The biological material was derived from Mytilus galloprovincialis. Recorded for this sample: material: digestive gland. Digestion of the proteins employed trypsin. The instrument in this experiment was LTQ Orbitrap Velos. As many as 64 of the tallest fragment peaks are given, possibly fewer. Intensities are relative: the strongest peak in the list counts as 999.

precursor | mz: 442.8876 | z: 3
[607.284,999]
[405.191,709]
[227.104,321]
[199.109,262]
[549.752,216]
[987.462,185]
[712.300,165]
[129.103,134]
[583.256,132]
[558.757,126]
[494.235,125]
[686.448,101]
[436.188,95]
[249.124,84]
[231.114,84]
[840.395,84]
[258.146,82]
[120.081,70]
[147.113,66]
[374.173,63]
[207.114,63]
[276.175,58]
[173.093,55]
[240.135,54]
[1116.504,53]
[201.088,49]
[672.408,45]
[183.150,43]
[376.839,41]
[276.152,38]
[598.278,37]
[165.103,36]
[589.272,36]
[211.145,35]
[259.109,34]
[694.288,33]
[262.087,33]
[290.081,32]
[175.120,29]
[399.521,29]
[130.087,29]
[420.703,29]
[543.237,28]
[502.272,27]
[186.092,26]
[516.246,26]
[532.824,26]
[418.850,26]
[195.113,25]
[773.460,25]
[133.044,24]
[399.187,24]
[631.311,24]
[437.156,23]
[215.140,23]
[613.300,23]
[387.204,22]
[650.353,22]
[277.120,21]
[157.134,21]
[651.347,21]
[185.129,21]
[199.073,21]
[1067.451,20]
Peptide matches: {"LPEFKEFC(cam)EK": 0.99}
Formula: C61H91N13O18S; Calculated monoisotopic mass: 1325.6326 Da; Explained intensity: 79%; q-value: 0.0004
What each peak is: y9++ (607.28); y9+++ (405.19); internal PE (227.10); internal PE-CO (199.11); y8-H2O++ (549.75); y7 (987.46); y5 (712.30); y1-H2O (129.10); y4 (583.26); y8++ (558.76); y7++ (494.24); y3 (436.19); internal EF-CO (249.12); y6 (840.40); y2-H2O (258.15); immonium F (120.08); y1 (147.11); internal PEF (374.17); y8 (1116.50); a2 (183.15); y9-H2O++ (598.28); b2 (211.15); internal EF-H2O (259.11); y5-H2O (694.29); internal C(cam)E-CO (262.09); internal C(cam)E (290.08); y1-NH3 (130.09); y6++ (420.70); immonium C(cam) (133.04); internal PEFKE (631.31); internal EF (277.12)